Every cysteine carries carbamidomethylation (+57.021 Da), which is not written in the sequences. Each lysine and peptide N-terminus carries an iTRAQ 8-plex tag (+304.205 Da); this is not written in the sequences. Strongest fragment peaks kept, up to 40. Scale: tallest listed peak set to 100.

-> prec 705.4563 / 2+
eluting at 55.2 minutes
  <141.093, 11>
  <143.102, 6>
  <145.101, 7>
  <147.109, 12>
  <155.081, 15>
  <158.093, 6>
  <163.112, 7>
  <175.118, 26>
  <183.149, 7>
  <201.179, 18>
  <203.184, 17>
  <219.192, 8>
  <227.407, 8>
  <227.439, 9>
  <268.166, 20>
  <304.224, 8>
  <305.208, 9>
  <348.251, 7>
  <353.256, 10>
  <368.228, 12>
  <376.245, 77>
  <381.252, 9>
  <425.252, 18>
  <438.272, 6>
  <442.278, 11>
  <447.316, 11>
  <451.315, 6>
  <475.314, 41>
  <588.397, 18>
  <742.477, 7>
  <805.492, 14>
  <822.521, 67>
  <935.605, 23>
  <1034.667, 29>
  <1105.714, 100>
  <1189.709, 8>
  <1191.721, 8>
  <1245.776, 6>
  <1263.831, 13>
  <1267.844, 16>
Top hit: AVLPGLLGPLR - 99%
Elemental formula: C59[13C]7H116N17[15N]O15 | Calculated monoisotopic mass: 1408.9073 Da | Mass error: -6.5 ppm | Bonds covered: 6 of 10 | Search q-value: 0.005 | Neutral mass: 1408.898 Da | Residues the ladder does not order: P4-G5, G8-L10
Labelled peaks: int(PG) = 155.081, y1-17 = 158.093, y1 = 175.118, int(LPG) = 268.166, a1 = 348.251, y3-17 = 368.228, b1 = 376.245, y4-17 = 425.252, int(PGLLG) = 438.272, y4 = 442.278, a2 = 447.316, b2 = 475.314, b3 = 588.397, b5 = 742.477, y8-17 = 805.492, y8 = 822.521, y9 = 935.605, y10 = 1034.667

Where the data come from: Organism of origin: Capra hircus. Conditions of this sample: strain: Anhui white goat; material: ovary; itraq mix: prepubertal and pubertal ovaries. The enzyme used for digestion was trypsin. Instrument = Q Exactive HF.